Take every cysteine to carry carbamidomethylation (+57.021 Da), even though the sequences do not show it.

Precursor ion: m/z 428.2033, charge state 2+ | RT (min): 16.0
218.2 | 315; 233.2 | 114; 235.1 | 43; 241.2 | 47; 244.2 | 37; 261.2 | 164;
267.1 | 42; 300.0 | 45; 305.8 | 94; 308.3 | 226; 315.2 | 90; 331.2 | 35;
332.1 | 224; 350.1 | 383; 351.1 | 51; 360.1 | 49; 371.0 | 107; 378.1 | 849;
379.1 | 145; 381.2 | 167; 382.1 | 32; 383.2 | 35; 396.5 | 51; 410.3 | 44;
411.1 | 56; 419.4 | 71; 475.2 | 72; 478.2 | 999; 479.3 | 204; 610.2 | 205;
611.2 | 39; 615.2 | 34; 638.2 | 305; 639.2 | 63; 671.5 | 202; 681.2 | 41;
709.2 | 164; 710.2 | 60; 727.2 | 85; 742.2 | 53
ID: [Gln->pyro-Glu]-QEHPYAK
ID confidence: confident, 99%
Modified residues: cyclisation to pyroglutamate on the N-terminus
Chemical formula: C39H54N10O12
Calculated monoisotopic mass: 854.3923 Da
Error: -0.3 ppm
Matched intensity: 73%
Cleavages seen: 5 of 6
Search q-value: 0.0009
Protein match: SpoIVD-associated factor A (safA, O32062)
Organism: Bacillus subtilis
Precursor neutral mass: 854.392 Da
Stretches of unproven order: Q1-E2
Peak assignments: 218.2 = y2, 381.2 = y3, 478.2 = y4, 615.2 = y5, 308.3 = y5 2+, 241.2 = b2, 378.1 = b3, 475.2 = b4, 638.2 = b5, 709.2 = b6, 727.2 = y6-NH3, 360.1 = b3-H2O, 350.1 = a3, 610.2 = a5, 379.1 = b3 M+1, 382.1 = y3 M+1, 479.3 = y4 M+1, 639.2 = b5 M+1, 710.2 = b6 M+1

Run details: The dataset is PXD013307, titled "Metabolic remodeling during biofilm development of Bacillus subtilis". In terms of species, the sample is from Bacillus subtilis subsp. subtilis NCIB 3610 = ATCC 6051 = DSM 10. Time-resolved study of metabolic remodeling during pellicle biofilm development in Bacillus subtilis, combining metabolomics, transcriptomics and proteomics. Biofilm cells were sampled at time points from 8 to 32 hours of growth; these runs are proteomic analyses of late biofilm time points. Experimental condition: strain: NCIB 3610; material: pellicle biofilm cells; time: 32 h. Proteins were subjected to digestion with trypsin. The fragments were produced by HCD. The fragment scans are low resolution (about ±0.5 m/z).